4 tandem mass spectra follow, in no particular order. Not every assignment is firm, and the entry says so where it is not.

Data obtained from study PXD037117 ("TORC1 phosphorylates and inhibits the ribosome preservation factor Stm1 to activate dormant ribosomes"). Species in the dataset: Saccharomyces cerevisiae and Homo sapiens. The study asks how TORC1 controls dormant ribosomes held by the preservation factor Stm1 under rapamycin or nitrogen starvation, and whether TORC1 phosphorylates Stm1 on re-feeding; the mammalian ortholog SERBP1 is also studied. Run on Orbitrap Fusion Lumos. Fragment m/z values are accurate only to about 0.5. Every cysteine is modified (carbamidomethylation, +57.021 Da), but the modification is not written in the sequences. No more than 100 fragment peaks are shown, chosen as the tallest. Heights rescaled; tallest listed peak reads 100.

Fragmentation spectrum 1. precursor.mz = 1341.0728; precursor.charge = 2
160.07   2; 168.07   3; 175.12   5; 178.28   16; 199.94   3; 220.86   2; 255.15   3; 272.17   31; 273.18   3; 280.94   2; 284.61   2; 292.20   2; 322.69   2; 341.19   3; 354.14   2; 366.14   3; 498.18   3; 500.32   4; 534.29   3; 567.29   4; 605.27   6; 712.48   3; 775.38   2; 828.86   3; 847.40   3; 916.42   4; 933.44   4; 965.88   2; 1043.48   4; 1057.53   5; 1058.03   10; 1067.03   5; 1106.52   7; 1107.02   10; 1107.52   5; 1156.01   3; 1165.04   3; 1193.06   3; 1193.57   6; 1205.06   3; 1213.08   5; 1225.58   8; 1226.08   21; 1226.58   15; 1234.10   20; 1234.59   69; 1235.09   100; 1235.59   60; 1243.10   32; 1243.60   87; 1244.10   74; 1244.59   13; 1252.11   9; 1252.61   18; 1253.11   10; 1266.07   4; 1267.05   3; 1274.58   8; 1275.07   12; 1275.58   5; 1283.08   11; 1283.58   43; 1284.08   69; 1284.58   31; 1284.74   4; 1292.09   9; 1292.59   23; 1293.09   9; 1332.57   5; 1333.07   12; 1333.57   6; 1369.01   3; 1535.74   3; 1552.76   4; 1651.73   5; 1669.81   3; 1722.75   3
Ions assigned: -
Hits: no reliable match

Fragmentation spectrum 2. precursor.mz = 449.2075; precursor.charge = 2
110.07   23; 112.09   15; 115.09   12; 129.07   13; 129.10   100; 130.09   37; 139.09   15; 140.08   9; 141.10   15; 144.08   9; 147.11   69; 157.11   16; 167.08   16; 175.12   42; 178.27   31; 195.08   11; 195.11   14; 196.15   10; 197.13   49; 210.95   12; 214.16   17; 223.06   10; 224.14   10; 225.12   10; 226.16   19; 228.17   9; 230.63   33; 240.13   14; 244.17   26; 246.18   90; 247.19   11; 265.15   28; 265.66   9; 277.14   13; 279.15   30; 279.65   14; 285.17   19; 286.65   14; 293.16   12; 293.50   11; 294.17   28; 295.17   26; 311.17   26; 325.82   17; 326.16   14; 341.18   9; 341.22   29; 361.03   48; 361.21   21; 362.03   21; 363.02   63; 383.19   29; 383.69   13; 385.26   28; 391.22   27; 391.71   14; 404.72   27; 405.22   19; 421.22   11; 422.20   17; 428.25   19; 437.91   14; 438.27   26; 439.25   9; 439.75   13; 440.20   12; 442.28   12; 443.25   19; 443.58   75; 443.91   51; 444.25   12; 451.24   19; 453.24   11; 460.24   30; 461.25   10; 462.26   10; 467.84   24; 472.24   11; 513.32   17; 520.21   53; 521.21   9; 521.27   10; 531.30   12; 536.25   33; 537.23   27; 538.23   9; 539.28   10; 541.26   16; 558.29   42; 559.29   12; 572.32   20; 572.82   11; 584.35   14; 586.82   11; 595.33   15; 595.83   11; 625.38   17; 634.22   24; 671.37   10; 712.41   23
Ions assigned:
246.18: y2
230.63: y4^2+
279.15: y5^2+
175.12: b2
129.10: y1-H2O
625.38: y6-H3PO4
712.41: y7-H3PO4
157.11: b2-H2O
244.17: b3-H3PO4
341.22: b4-H3PO4
520.21: b5-H2O
634.22: b6-H2O
147.11: y1 or a2
521.21: b5-H2O isotope
Hits:
* SSS[Phospho]PVNVK	strong
Calculated mass: 896.4005 Da; Explained intensity: 26%

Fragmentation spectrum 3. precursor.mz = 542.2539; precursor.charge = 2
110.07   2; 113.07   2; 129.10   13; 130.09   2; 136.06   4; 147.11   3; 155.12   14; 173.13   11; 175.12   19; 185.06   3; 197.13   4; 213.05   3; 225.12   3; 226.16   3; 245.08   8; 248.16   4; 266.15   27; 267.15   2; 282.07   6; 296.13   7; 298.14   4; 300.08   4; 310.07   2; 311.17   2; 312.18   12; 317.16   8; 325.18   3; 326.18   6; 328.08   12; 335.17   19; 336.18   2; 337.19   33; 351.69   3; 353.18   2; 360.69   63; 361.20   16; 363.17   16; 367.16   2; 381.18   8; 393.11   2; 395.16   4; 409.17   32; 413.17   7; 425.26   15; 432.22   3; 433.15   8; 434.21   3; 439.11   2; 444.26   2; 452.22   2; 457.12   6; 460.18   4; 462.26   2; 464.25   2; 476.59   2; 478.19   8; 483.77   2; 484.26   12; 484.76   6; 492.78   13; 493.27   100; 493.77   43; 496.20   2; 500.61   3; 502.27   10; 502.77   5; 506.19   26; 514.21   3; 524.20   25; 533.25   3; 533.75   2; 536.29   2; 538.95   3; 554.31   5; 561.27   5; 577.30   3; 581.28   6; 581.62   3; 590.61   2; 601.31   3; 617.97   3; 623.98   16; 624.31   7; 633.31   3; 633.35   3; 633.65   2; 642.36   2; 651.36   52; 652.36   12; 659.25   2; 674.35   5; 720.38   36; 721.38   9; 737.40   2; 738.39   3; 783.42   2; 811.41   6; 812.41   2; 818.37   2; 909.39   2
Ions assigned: -
Hits: no reliable match

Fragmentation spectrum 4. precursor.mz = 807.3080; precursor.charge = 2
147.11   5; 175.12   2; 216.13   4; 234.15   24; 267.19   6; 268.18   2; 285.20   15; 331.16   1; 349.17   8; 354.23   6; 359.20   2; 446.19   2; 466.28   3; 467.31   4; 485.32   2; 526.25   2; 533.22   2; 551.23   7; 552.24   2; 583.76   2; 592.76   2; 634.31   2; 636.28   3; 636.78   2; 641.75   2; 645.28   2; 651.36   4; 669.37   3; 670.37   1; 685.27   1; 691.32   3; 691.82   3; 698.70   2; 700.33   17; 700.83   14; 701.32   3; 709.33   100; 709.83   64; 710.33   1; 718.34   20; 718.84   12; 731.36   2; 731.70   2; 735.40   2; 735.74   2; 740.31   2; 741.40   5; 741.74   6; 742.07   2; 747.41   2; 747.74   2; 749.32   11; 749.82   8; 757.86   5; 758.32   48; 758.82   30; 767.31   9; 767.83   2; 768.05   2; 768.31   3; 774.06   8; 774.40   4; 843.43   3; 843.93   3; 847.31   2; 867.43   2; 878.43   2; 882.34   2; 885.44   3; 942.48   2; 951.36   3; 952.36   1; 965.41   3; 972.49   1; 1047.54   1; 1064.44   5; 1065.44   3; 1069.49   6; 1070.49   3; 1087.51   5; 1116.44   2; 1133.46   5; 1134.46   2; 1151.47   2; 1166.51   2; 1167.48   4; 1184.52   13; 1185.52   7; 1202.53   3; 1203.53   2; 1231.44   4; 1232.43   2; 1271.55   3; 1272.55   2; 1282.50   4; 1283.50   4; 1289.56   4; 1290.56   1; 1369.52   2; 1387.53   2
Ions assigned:
147.11: y1
234.15: y2
349.17: y3
551.23: y5
767.31: y7
285.20: b2
847.31: b6
216.13: y2-H2O
951.36: y9-H3PO4
1064.44: y10-H3PO4
1231.44: y11-H3PO4
267.19: b2-H2O
354.23: b3-H3PO4
467.31: b4-H3PO4
634.31: b5-H3PO4
965.41: b8-H3PO4
1133.46: b9-NH3
1167.48: b10-H3PO4
1282.50: b11-H3PO4
1369.52: b12-H3PO4
749.32: b6-H3PO4 or y7-H2O
758.32: precursor-H3PO4^2+
552.24: y5 isotope
952.36: y9-H3PO4 isotope
1065.44: y10-H3PO4 isotope
1134.46: b9-NH3 isotope
1232.43: y11-H3PO4 isotope
1283.50: b11-H3PO4 isotope
Hits:
* RKS[Phospho]LS[Phospho]DSESDDSK	weak
* RKS[Phospho]LSDS[Phospho]ESDDSK	very weak
* RKS[Phospho]LSDSESDDS[Phospho]K	very weak
* RKS[Phospho]LSDSES[Phospho]DDSK	very weak
Positional isomers that this scan does not fully resolve.